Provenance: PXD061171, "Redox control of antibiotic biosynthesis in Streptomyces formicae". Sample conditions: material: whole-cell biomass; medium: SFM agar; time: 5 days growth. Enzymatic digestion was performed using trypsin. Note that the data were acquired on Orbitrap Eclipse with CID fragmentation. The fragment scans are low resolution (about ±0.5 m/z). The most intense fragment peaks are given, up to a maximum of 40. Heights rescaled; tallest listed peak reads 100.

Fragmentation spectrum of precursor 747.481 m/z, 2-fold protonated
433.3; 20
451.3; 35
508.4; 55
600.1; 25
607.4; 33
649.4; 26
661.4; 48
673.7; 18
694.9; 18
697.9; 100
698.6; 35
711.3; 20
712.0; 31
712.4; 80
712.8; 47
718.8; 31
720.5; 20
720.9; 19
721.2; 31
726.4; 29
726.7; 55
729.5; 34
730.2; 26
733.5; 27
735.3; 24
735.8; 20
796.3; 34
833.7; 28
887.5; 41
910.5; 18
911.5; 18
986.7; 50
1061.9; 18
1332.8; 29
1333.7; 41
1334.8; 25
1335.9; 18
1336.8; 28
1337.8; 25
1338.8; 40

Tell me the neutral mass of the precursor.
Subtract 1.00728 from the m/z and multiply the result by 2: 1492.947 Da.

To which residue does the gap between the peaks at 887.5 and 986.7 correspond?
Delta = 99.2; match: valine (V) (residue mass 99.1).

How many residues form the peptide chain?
Length: 8 residues.

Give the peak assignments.
508.4 = y2, 986.7 = b6, 661.4 = b3, 887.5 = b5, 451.3 = y1, 607.4 = y3, 833.7 = y5, 433.3 = b1, 720.5 = y4, 1061.9 = y7

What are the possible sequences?
(+304.21)-QLDLLVGK(+304.21) - near certain

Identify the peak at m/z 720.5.
Identity of m/z 720.5: y4 - the last 4 residues (LVGK), charge 1+.

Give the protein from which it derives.
Beta-lactamase-related domain-containing protein (KY5_0637, A0A291Q2D5), residues 46 to 53.

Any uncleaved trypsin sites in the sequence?
No missed cleavages.

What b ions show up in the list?
b1, b3, b5 and b6.